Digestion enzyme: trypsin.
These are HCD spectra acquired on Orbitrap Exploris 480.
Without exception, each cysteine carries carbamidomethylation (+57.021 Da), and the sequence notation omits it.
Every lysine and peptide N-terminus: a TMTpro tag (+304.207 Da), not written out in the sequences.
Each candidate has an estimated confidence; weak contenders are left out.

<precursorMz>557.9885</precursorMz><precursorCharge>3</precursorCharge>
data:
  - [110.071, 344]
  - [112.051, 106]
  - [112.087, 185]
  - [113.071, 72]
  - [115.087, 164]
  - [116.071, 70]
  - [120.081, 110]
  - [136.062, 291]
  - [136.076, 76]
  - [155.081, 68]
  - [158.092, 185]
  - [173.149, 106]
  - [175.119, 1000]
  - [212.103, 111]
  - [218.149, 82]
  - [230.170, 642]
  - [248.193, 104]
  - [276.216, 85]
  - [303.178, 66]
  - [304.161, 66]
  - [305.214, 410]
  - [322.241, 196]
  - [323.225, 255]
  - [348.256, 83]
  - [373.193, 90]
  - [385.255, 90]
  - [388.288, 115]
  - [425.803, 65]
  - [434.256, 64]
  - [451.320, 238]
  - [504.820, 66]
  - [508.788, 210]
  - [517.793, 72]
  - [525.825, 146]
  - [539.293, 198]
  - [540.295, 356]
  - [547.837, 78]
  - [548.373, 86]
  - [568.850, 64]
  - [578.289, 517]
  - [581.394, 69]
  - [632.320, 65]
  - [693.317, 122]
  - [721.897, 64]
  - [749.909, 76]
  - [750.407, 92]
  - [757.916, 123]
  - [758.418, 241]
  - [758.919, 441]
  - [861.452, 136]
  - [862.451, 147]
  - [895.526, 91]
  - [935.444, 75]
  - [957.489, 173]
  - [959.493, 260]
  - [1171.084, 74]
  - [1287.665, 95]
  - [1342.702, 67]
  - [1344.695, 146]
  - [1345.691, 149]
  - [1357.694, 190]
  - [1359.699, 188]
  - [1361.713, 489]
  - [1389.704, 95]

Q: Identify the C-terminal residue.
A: Arginine (R).

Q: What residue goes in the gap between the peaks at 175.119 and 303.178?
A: The peaks are 128.059 apart, matching glutamine (Q) with residue mass 128.059.

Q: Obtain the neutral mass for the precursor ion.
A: Evaluating 3 × (m/z − 1.00728) gives 1670.944 Da.

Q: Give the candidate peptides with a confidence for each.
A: KLEDSSTQR - high

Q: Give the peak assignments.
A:
| m/z | ion |
|---|---|
| 175.119 | y1 |
| 303.178 | y2 |
| 578.289 | y5 |
| 693.317 | y6 |
| 935.444 | y8 |
| 425.803 | b2++ |
| 547.837 | b4++ |
| 158.092 | y1-NH3 |
| 112.087 | immonium R-NH3 |
| 305.214 | intact tag |